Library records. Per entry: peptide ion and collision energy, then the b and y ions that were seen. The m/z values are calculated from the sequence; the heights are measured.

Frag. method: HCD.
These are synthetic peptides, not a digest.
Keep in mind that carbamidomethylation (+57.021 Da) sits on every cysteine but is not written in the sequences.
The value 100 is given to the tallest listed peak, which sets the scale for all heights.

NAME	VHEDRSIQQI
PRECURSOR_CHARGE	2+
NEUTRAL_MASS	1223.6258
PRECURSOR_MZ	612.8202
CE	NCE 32
132.102/6.00% "y1", 237.135/75.00% "b2",
260.160/10.00% "y2", 362.672/5.00% "b6^2",
366.177/12.00% "b3", 388.219/4.00% "y3",
419.214/6.00% "b7^2", 481.204/2.00% "b4",
483.244/37.01% "b8^2", 547.273/31.01% "b9^2",
563.286/75.00% "y9^2", 637.305/4.00% "b5",
724.337/7.00% "b6", 744.436/9.00% "y6",
837.421/21.00% "b7", 859.463/22.00% "y7",
965.480/46.00% "b8", 988.506/100.00% "y8",
1093.538/6.00% "b9", 1125.565/6.00% "y9"

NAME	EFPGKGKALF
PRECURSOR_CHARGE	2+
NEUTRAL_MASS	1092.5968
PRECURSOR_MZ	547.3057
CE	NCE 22
166.086/6.00% "y1", 277.118/18.01% "b2",
279.170/2.00% "y2", 409.250/100.00% "y8^2",
464.766/4.00% "b9^2", 482.784/11.00% "y9^2",
535.324/4.00% "y5", 720.440/5.00% "y7",
744.404/1.00% "b7", 815.441/2.00% "b8",
817.493/43.99% "y8", 928.525/2.00% "b9"

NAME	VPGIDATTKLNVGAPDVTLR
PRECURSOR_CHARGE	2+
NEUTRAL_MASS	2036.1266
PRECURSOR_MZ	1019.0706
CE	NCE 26
175.119/9.30% "y1", 389.251/9.30% "y3",
482.261/23.25% "b5", 488.319/46.51% "y4",
553.298/11.63% "b6", 654.346/9.30% "b7",
700.399/51.17% "y6", 755.393/6.98% "b8",
771.436/20.94% "y7", 778.444/27.91% "y15^2",
828.457/65.14% "y8", 835.957/9.30% "y16^2",
883.488/53.47% "b9", 892.499/6.98% "y17^2",
921.010/69.78% "y18^2", 927.526/25.59% "y9",
969.536/100.00% "y19^2", 996.572/39.53% "b10",
1041.569/60.45% "y10", 1110.615/11.63% "b11",
1154.653/62.79% "y11", 1209.684/37.21% "b12",
1266.705/6.98% "b13", 1282.748/27.91% "y12",
1337.742/20.94% "b14", 1383.795/25.59% "y13",
1484.843/9.30% "y14", 1549.822/11.63% "b16",
1555.880/9.30% "y15", 1670.907/9.30% "y16"

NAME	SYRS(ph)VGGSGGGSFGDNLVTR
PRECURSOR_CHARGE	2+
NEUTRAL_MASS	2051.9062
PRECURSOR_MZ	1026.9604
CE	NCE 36
175.119/30.00% "y1", 251.103/6.00% "b2",
276.167/12.00% "y2", 375.235/6.00% "y3",
407.204/23.00% "b3", 488.319/8.00% "y4",
574.202/4.00% "b4", 602.362/100.00% "y5",
717.389/4.00% "y6", 730.292/3.00% "b6",
774.410/12.00% "y7", 921.479/9.00% "y8",
1008.511/6.00% "y9", 1065.532/6.00% "y10",
1122.554/8.00% "y11", 1179.575/14.00% "y12",
1266.607/8.00% "y13", 1323.629/10.00% "y14",
1380.650/28.00% "y15", 1479.719/12.00% "y16"

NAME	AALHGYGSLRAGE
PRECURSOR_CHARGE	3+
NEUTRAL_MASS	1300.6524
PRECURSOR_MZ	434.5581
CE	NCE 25
143.081/27.00% "b2", 148.060/16.00% "y1",
205.082/9.00% "y2", 273.156/8.00% "y5^2",
276.119/5.00% "y3", 307.158/3.00% "b6^2",
316.672/14.00% "y6^2", 345.182/7.00% "y7^2",
393.224/5.00% "b4", 432.220/46.00% "y4",
450.246/6.00% "b5", 513.778/14.00% "b10^2",
523.754/66.99% "y10^2", 545.304/50.00% "y5",
549.296/7.00% "b11^2", 577.807/26.00% "b12^2",
580.296/99.02% "y11^2", 613.309/11.00% "b6",
615.815/100.00% "y12^2", 632.336/28.00% "y6",
670.331/17.00% "b7", 689.358/41.99% "y7",
757.363/10.00% "b8", 852.421/9.00% "y8",
909.442/40.99% "y9"